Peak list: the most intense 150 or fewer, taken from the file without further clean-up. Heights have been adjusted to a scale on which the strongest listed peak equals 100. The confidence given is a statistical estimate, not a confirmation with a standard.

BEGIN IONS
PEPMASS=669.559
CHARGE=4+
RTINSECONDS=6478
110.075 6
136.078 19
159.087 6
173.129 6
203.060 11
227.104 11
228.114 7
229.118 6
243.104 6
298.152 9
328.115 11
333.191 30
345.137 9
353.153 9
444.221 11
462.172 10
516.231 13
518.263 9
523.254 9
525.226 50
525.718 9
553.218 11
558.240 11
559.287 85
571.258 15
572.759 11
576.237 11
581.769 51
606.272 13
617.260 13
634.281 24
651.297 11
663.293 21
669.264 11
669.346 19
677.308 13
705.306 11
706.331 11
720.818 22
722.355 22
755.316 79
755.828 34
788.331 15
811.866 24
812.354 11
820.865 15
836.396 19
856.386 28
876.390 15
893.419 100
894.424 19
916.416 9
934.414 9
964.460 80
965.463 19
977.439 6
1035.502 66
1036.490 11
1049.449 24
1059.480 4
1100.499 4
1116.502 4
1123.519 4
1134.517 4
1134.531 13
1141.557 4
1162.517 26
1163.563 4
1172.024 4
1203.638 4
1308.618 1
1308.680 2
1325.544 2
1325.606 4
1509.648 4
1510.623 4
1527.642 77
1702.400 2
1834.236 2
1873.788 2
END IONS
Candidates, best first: {"GTNHSHATQDLYDSIAAGNYPEWK": "secure, 99%"}
Chemical formula: C117H167N33O40
Monoisotopic mass: 2674.2048 Da
Share of listed intensity explained: 81%
Cleavages seen: 15 of 23
Observed mass: 2674.207 Da
Peptide ends: one end was not made by the enzyme
Order taken from the database: G1-H6, T8-Q9, P21-E22, W23-K24
Interpreted peaks: [(333.19, "y2"), (559.29, "y4"), (722.36, "y5"), (836.40, "y6"), (893.42, "y7"), (964.46, "y8"), (1035.50, "y9"), (634.28, "b6"), (705.31, "b7"), (353.15, "b7++"), (934.41, "b9"), (1049.45, "b10"), (525.23, "b10++"), (1162.52, "b11"), (581.77, "b11++"), (1325.61, "b12"), (663.29, "b12++"), (720.82, "b13++"), (1527.64, "b14"), (820.87, "b15++"), (856.39, "b16++"), (571.26, "b16+++"), (977.44, "b19++"), (1172.02, "b22++"), (444.22, "y3-H2O"), (876.39, "y7-NH3"), (788.33, "b8-H2O"), (916.42, "b9-H2O"), (572.76, "b11-H2O++"), (1509.65, "b14-H2O"), (1510.62, "b14-NH3"), (755.32, "b14-H2O++"), (755.83, "b14-NH3++"), (811.87, "b15-H2O++"), (812.35, "b15-NH3++"), (606.27, "a6"), (677.31, "a7"), (1134.53, "a11"), (227.10, "internal-PE"), (229.12, "internal-DL"), (136.08, "immonium Y"), (894.42, "y7 iso1"), (965.46, "y8 iso1")]

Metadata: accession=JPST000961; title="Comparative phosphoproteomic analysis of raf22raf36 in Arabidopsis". The analysed material came from Arabidopsis thaliana. The sample was digested using trypsin. For these measurements the instrument was TripleTOF 5600.